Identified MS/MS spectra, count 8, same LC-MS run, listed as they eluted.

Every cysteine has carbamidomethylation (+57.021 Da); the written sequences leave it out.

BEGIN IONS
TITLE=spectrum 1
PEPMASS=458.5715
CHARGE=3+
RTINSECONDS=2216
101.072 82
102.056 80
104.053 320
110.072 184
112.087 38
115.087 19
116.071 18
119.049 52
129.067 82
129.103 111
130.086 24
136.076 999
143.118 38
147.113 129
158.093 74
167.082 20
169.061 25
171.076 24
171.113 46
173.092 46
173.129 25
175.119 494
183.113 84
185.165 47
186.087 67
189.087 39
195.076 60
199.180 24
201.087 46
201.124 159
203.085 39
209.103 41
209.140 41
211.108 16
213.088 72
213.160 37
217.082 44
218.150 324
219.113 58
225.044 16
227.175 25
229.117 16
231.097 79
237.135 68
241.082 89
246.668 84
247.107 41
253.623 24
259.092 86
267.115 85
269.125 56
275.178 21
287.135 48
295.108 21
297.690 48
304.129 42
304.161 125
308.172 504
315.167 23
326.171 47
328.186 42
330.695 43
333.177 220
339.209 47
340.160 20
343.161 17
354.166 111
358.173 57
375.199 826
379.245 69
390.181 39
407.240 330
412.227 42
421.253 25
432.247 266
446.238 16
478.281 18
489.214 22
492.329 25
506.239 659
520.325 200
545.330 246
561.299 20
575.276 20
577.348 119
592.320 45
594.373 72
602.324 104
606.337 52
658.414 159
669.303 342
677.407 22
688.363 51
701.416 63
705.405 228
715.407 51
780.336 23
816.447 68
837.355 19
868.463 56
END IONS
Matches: {"VAHVIGQYMAER": "99%"}
Mods: none
Neutral mass: 1372.693 Da
Interpreted peaks:
m/z 101.072: imm. Q
m/z 102.056: imm. E
m/z 104.053: imm. M
m/z 110.072: imm. H
m/z 112.087: imm. R-NH3
m/z 136.076: imm. Y
m/z 143.118: a2
m/z 158.093: y1-NH3
m/z 171.113: b2
m/z 173.092: internal-AE-CO
m/z 175.119: y1
m/z 185.165: internal-VI-CO
m/z 186.087: internal-GQ
m/z 201.087: internal-AE
m/z 203.085: internal-MA
m/z 209.103: internal-AH
m/z 209.140: internal-HV-CO
m/z 213.160: internal-VI
m/z 237.135: internal-HV
m/z 253.623: y4^2
m/z 287.135: y2-NH3
m/z 304.161: y2
m/z 308.172: b3
m/z 358.173: y3-NH3
m/z 375.199: y3
m/z 379.245: a4
m/z 390.181: y6-H2O^2
m/z 407.240: b4
m/z 421.253: internal-AHVI
m/z 489.214: y4-NH3
m/z 492.329: a5
m/z 506.239: y4
m/z 520.325: b5
m/z 577.348: b6
m/z 669.303: y5
m/z 677.407: a7
m/z 705.405: b7
m/z 780.336: y6-NH3
m/z 837.355: y7-NH3
m/z 868.463: b8

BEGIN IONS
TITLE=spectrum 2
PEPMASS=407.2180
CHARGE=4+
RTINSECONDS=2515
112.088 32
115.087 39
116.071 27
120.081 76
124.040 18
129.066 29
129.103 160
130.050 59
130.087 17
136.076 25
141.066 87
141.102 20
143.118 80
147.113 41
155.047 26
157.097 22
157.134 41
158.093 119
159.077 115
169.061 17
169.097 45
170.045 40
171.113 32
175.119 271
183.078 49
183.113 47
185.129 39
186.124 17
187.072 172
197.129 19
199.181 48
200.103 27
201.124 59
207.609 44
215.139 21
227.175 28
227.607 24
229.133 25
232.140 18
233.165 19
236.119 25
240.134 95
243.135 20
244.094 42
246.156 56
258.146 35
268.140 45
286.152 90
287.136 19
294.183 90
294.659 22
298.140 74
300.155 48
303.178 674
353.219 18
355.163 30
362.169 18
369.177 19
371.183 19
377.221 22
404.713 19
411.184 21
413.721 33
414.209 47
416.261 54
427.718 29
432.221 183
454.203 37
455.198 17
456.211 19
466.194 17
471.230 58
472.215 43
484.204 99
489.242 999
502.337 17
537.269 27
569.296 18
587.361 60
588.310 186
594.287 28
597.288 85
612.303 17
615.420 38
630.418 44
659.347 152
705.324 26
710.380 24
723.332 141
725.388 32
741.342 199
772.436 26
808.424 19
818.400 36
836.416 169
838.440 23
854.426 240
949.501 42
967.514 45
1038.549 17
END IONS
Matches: {"EKPAEGEIIAVGEGAR": "99%"}
Mods: none
Neutral mass: 1624.843 Da
Interpreted peaks:
m/z 112.088: imm. R-NH3
m/z 129.066: internal-GA
m/z 129.103: internal-VG-CO
m/z 143.118: internal-AV-CO
m/z 157.097: internal-VG
m/z 157.134: internal-IA-CO
m/z 158.093: y1-NH3
m/z 159.077: internal-EG-CO
m/z 169.061: internal-EG-H2O
m/z 169.097: b3-H2O^2
m/z 171.113: internal-AV
m/z 175.119: y1
m/z 185.129: internal-IA
m/z 187.072: internal-EG
m/z 199.181: internal-II-CO
m/z 207.609: y4-H2O^2
m/z 215.139: internal-EI-CO
m/z 227.175: internal-II
m/z 229.133: y2-NH3
m/z 236.119: y5-H2O^2
m/z 240.134: b2-H2O
m/z 243.135: internal-EI
m/z 244.094: internal-GEG
m/z 246.156: y2
m/z 258.146: b2
m/z 286.152: y3-NH3
m/z 294.659: y6^2
m/z 298.140: b6-NH3^2
m/z 300.155: internal-GEI
m/z 303.178: y3
m/z 355.163: internal-PAEG
m/z 362.169: b7-H2O^2
m/z 414.209: y4-H2O
m/z 427.718: b8^2
m/z 432.221: y4
m/z 471.230: y5-H2O
m/z 472.215: y5-NH3
m/z 484.204: internal-PAEGE
m/z 489.242: y5
m/z 537.269: b5-H2O
m/z 588.310: y6
m/z 594.287: b6-H2O
m/z 597.288: internal-PAEGEI
m/z 612.303: b6
m/z 659.347: y7
m/z 723.332: b7-H2O
m/z 741.342: b7
m/z 772.436: y8
m/z 836.416: b8-H2O
m/z 854.426: b8
m/z 949.501: b9-H2O
m/z 967.514: b9
m/z 1038.549: b10

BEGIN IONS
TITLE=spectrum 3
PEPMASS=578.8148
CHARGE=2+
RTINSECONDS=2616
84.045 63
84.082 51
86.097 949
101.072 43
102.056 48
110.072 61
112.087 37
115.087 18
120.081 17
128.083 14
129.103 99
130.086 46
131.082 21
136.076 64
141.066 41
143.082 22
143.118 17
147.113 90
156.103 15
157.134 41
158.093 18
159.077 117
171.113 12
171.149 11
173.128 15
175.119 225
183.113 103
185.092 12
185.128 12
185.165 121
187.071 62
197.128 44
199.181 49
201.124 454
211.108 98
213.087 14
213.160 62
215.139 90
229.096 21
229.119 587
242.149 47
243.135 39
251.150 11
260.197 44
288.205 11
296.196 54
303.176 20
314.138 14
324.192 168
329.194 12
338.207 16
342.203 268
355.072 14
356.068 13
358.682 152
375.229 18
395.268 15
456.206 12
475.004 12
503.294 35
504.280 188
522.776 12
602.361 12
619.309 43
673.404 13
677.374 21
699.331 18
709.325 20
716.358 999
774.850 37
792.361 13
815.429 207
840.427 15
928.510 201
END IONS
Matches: {"EVIVPDTVER": "99%"}
Mods: none
Neutral mass: 1155.615 Da
Interpreted peaks:
m/z 84.045: imm. E-H2O
m/z 86.097: imm. L/I
m/z 102.056: a1
m/z 112.087: imm. R-NH3
m/z 158.093: y1-NH3
m/z 175.119: y1
m/z 185.092: internal-PD-CO
m/z 185.165: internal-VI-CO
m/z 197.128: internal-VP
m/z 201.124: a2
m/z 211.108: b2-H2O
m/z 213.087: internal-PD
m/z 213.160: internal-VI
m/z 229.119: b2
m/z 314.138: internal-PDT
m/z 324.192: b3-H2O
m/z 342.203: b3
m/z 358.682: y6^2
m/z 504.280: y4
m/z 619.309: y5
m/z 699.331: y6-NH3
m/z 716.358: y6
m/z 815.429: y7
m/z 928.510: y8

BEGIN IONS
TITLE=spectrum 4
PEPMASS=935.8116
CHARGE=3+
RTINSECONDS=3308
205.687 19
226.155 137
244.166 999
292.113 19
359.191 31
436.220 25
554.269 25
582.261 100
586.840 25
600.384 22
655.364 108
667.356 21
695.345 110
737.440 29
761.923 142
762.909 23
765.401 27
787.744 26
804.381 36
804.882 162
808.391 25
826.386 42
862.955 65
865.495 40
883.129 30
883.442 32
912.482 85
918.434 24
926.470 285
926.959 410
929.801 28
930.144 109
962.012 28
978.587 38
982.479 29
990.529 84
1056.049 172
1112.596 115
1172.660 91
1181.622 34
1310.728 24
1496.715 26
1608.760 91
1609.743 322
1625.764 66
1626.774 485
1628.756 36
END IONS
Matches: {"ASGGTAHLMGVVSDGGVHGHIQHVIAAAR": "90%"}
Mods: none
Neutral mass: 2804.413 Da
Interpreted peaks:
m/z 554.269: a7
m/z 582.261: b7
m/z 586.840: y11^2
m/z 600.384: y6
m/z 655.364: y12^2
m/z 667.356: a8
m/z 695.345: b8
m/z 737.440: y7
m/z 761.923: y15^2
m/z 826.386: b9
m/z 862.955: y17^2
m/z 865.495: y8
m/z 883.129: y27^3
m/z 912.482: y18^2
m/z 929.801: precursor-H2O^3
m/z 930.144: precursor-NH3^3
m/z 962.012: y19^2
m/z 978.587: y9
m/z 982.479: b11
m/z 990.529: y20^2
m/z 1056.049: y21^2
m/z 1112.596: y22^2
m/z 1172.660: y11
m/z 1496.715: b17

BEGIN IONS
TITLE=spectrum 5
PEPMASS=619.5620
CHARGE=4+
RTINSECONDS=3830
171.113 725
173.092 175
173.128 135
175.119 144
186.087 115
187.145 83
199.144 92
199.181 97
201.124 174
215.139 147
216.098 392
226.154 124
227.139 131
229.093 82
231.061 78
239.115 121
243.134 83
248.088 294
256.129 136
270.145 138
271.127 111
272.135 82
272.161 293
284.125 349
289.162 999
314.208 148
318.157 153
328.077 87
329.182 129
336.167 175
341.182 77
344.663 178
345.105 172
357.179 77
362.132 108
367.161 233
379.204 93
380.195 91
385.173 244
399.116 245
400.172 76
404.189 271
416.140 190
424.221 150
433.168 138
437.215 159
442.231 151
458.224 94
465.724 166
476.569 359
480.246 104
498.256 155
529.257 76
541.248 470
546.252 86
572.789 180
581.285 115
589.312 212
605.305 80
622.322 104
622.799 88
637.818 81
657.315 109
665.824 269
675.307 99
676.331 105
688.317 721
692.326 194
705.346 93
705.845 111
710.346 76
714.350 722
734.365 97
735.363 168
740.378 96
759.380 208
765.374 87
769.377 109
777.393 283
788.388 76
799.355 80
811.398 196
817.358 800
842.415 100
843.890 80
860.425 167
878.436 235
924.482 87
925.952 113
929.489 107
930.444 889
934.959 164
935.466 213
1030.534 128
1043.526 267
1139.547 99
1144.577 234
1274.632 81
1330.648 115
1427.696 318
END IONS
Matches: {"GLTPTHPATATPGETLLEFHDNR": "99%"}
Mods: none
Neutral mass: 2474.219 Da
Interpreted peaks:
m/z 171.113: b2
m/z 173.092: internal-AT
m/z 175.119: y1
m/z 187.145: internal-LT-CO
m/z 215.139: internal-LT
m/z 239.115: internal-TH
m/z 243.134: internal-LE
m/z 256.129: internal-TPG
m/z 270.145: internal-PAT
m/z 271.127: y4^2
m/z 272.135: y2-NH3
m/z 272.161: b3
m/z 284.125: internal-PGE
m/z 289.162: y2
m/z 318.157: internal-PTH-H2O
m/z 336.167: internal-PTH
m/z 341.182: internal-PATA
m/z 344.663: y5^2
m/z 379.204: b8-H2O^2
m/z 385.173: internal-TPGE
m/z 404.189: y3
m/z 437.215: internal-TPTH
m/z 442.231: internal-PATAT
m/z 465.724: y7^2
m/z 476.569: y12^3
m/z 498.256: internal-PGETL
m/z 541.248: y4
m/z 572.789: y9^2
m/z 589.312: b6-H2O
m/z 605.305: y22^4
m/z 665.824: y11^2
m/z 688.317: y5
m/z 705.346: y12-H2O^2
m/z 705.845: y12-H2O^2 iso1
m/z 714.350: y12^2
m/z 735.363: y20^3
m/z 799.355: y6-H2O
m/z 817.358: y6
m/z 925.952: y17-H2O^2
m/z 929.489: b10-H2O
m/z 930.444: y7
m/z 934.959: y17^2
m/z 935.466: y17^2 iso1
m/z 1030.534: b11-H2O
m/z 1043.526: y8
m/z 1144.577: y9
m/z 1330.648: y11
m/z 1427.696: y12

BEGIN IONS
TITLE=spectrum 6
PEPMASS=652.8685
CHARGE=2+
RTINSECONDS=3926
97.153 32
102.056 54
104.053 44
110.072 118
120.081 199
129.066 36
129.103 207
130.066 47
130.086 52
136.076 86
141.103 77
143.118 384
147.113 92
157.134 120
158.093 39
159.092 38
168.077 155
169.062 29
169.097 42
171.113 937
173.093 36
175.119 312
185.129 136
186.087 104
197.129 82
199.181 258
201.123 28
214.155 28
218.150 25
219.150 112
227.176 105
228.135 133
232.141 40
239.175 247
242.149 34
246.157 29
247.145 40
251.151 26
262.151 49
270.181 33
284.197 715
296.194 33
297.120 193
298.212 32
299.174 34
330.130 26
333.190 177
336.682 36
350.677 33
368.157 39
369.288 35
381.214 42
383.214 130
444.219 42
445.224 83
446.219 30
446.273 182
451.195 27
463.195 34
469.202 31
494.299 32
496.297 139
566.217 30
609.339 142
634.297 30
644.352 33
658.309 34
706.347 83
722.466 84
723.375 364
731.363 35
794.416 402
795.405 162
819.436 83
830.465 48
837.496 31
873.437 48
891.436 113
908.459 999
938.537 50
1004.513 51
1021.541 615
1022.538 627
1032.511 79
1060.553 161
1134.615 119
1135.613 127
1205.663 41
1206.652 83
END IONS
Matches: {"VAILNANYIASR": "99%"}
Mods: none
Neutral mass: 1303.722 Da
Interpreted peaks:
m/z 136.076: imm. Y
m/z 143.118: a2
m/z 157.134: internal-AI-CO
m/z 158.093: y1-NH3
m/z 171.113: b2
m/z 175.119: y1
m/z 185.129: internal-AI
m/z 186.087: internal-NA
m/z 199.181: internal-IL-CO
m/z 227.176: internal-IL
m/z 228.135: internal-LN
m/z 262.151: y2
m/z 284.197: b3
m/z 298.212: internal-AIL
m/z 299.174: internal-LNA
m/z 333.190: y3
m/z 446.219: y8-NH3^2
m/z 446.273: y4
m/z 463.195: internal-NANY
m/z 494.299: b5-NH3
m/z 609.339: y5
m/z 644.352: precursor-NH3^2
m/z 706.347: y6-NH3
m/z 723.375: y6
m/z 794.416: y7
m/z 891.436: y8-NH3
m/z 908.459: y8
m/z 1004.513: y9-NH3
m/z 1021.541: y9
m/z 1022.538: y9 iso1
m/z 1205.663: y11

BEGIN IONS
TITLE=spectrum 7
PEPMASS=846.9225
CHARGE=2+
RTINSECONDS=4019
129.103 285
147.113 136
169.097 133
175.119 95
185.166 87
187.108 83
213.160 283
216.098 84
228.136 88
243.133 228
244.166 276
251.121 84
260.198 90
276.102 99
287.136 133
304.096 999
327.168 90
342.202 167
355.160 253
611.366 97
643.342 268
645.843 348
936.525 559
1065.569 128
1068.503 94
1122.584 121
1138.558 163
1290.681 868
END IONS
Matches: {"DGMVPAGEPLDVHLSR": "90%"}
Mods: none
Neutral mass: 1691.830 Da
Interpreted peaks:
m/z 169.097: internal-PA
m/z 175.119: y1
m/z 276.102: a3
m/z 304.096: b3
m/z 355.160: internal-PAGE
m/z 611.366: y5
m/z 645.843: y12^2
m/z 936.525: y8
m/z 1065.569: y9
m/z 1122.584: y10
m/z 1290.681: y12

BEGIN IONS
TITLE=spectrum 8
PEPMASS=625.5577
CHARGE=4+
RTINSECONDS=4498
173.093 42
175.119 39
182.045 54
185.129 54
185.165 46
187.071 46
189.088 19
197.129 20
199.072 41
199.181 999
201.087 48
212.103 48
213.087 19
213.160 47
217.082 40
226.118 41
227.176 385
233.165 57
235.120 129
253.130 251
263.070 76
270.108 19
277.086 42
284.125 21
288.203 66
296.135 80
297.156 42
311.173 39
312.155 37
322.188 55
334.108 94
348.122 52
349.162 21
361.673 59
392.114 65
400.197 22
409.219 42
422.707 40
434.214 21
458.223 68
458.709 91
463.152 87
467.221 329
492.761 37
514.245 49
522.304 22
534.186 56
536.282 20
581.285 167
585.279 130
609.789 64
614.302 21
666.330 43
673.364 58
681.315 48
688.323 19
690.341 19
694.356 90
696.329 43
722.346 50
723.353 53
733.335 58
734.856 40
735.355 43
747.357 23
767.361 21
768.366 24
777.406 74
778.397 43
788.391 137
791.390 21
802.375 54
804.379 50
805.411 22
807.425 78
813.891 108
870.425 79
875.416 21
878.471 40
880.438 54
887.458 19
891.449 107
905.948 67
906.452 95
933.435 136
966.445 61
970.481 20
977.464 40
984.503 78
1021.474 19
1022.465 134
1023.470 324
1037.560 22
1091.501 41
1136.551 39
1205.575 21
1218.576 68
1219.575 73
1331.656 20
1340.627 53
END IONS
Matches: {"LLADM[Oxidation]EALGTHIGLDPNHANFPH": "99%"}
Mods: oxidation on M5
Neutral mass: 2498.202 Da
Interpreted peaks:
m/z 173.093: internal-EA-CO
m/z 185.129: internal-LA
m/z 187.071: internal-AD
m/z 199.181: a2
m/z 201.087: internal-EA
m/z 212.103: internal-PN
m/z 213.087: internal-DP
m/z 227.176: b2
m/z 235.120: y2-H2O
m/z 253.130: y2
m/z 263.070: internal-DM[Oxidation]
m/z 277.086: internal-M[Oxidation]E
m/z 296.135: internal-GTH
m/z 334.108: internal-ADM[Oxidation]
m/z 348.122: internal-M[Oxidation]EA
m/z 349.162: internal-PNH
m/z 361.673: y6^2
m/z 392.114: internal-DM[Oxidation]E
m/z 400.197: y3
m/z 409.219: internal-LGTH
m/z 458.709: y8-NH3^2
m/z 463.152: internal-ADM[Oxidation]E
m/z 467.221: y8^2
m/z 514.245: y4
m/z 581.285: y10^2
m/z 585.279: y5
m/z 609.789: y11^2
m/z 666.330: y12^2
m/z 681.315: internal-PNHANF
m/z 696.329: y19^3
m/z 722.346: y6
m/z 734.856: y13^2
m/z 735.355: y13^2 iso1
m/z 813.891: y15^2
m/z 870.425: y16^2
m/z 880.438: b17-H2O^2
m/z 905.948: y17^2
m/z 906.452: y17^2 iso1
m/z 933.435: y8
m/z 970.481: y18^2
m/z 984.503: b19-H2O^2
m/z 1218.576: y11
m/z 1219.575: y11 iso1
m/z 1331.656: y12

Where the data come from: Species: Paracoccus denitrificans PD1222. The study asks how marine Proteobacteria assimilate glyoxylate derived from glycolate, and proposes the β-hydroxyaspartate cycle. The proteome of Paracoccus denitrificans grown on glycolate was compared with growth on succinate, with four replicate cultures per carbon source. Sample details: strain: PD1222; material: cells; time: mid-exponential phase; extract: SDS lysate, tryptic peptides (SP3). For digestion, trypsin was used. Acquired on Q Exactive.